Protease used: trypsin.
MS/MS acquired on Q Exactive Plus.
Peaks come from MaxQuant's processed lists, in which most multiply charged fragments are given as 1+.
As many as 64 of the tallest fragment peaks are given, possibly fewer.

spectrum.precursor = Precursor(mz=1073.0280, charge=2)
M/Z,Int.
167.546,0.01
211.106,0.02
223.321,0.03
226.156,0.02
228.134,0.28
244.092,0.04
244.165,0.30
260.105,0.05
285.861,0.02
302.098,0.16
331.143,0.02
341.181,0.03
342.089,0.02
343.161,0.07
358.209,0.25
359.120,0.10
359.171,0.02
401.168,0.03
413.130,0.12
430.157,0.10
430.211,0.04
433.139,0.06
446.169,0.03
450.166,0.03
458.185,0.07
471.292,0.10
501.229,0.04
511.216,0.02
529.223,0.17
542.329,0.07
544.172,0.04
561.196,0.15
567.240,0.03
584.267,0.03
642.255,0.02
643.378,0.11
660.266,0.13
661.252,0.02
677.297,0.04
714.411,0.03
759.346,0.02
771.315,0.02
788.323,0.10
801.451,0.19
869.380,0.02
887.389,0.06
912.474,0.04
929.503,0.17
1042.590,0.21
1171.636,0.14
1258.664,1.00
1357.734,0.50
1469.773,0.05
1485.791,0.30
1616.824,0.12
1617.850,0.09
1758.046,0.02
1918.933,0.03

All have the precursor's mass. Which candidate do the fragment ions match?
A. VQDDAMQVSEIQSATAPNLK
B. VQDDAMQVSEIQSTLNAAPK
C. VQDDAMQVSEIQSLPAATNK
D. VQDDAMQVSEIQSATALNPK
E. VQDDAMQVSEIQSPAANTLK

D, which is VQDDAMQVSEIQSATALNPK. Matching the b and y ions to the spectrum gives 19 for A, 17 for B, 16 for C, 21 for D and 16 for E.

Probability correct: 99%
Fragment annotation: 211.106: b2-NH3 | 226.156: y2-H2O | 228.134: b2 | 244.092: internal-QD | 244.165: y2 | 260.105: internal-MQ | 302.098: internal-DDA | 331.143: internal-AMQ | 341.181: y3-NH3 | 343.161: b3 | 358.209: y3 | 359.120: internal-QDD | 430.157: internal-QDDA | 430.211: internal-AMQV | 433.139: internal-DDAM | 446.169: internal-DAMQ | 458.185: b4 | 471.292: y4 | 501.229: a5 | 511.216: b5-H2O | 529.223: b5 | 542.329: y5 | 642.255: b6-H2O | 643.378: y6 | 660.266: b6 | 714.411: y7 | 788.323: b7 | 801.451: y8 | 869.380: b8-H2O | 887.389: b8 | 912.474: y9-NH3 | 929.503: y9 | 1042.590: y10 | 1171.636: y11 | 1258.664: y12 | 1357.734: y13 | 1485.791: y14 | 1616.824: y15